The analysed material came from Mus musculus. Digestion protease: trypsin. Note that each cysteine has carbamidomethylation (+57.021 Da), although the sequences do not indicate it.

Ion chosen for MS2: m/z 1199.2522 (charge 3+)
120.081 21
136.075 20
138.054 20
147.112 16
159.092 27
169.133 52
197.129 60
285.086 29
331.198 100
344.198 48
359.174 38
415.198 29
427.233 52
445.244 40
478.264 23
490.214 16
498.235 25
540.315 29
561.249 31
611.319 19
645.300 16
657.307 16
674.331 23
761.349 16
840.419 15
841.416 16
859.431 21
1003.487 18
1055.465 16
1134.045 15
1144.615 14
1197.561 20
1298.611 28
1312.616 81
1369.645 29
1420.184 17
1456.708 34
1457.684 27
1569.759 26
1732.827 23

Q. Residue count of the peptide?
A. Residue count: 31.

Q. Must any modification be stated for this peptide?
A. No, none to report.

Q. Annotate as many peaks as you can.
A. y1 +K (147.112), y3 +PS (331.198), y4 +F (478.264), y7 +NTF (840.419), y8 +Y (1003.487), y10 +GH (1197.561), y11 +T (1298.611), y12 +A (1369.645), y14 +LS (1569.759), y15 +Y (1732.827), y23++ (1312.616), b3 +WDL (415.198), b5 +PV (611.319), b7 +FT (859.431), b7-H2O (841.416), int(PV-CO) (169.133), int(PV) (197.129), int(PVF) (344.198), int(PVFT) (445.244), int(PFNMA) (561.249), int(PFNMAL) (674.331), F immonium (120.081), Y immonium (136.075), W immonium (159.092)

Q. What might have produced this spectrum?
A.
- WDLPVFTLPFNMALSMYLSATGHYNTFFPSK (99%)

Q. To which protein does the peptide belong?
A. Urea transporter 1 (Slc14a1, Q8VHL0), residues 166 to 196.

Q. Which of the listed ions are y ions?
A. y1, y3, y4, y7, y8, y10, y11, y12, y14, y15 and y23.

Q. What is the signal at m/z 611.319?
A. The peak at m/z 611.319 belongs to b5, i.e. the first 5 residues (WDLPV), charge 1+.

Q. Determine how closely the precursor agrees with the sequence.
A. theoretical_mz=1199.2525; error=-0.2 ppm.